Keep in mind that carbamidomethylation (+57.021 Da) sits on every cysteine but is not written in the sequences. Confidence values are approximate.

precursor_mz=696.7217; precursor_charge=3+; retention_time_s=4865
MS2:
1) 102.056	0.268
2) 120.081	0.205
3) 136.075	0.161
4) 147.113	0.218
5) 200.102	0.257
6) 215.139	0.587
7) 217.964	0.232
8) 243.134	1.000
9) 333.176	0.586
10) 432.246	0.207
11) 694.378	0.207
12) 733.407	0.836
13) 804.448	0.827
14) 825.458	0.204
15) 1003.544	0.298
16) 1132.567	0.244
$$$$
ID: LESTVLSILEAQASTLVGEK (90%)
Chemical formula: C91H158N22O33 | Intensity explained: 80% | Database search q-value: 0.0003 | From protein: Protein piccolo (Pclo, Q9QYX7) | Protein positions: 1348-1367 | Species: Mus musculus | Stretches of unproven order: L1-E2, S3-E10, A11-Q12, S14-L16, G18-E19
Fragment ions: 147.113 -> y1+, 333.176 -> y3+, 432.246 -> y4+, 733.407 -> y7+, 804.448 -> y8+, 1003.544 -> y10+, 243.134 -> b2+, 215.139 -> a2+, 200.102 -> int. AQ, 102.056 -> imm E

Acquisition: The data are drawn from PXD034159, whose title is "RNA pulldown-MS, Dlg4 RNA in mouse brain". Organism of origin: Mus musculus. The sample: material: brain lysate; extract: RNA pulldown eluate (biotin elution). The peptides come from proteins digested with trypsin. MS instrument: Q Exactive HF.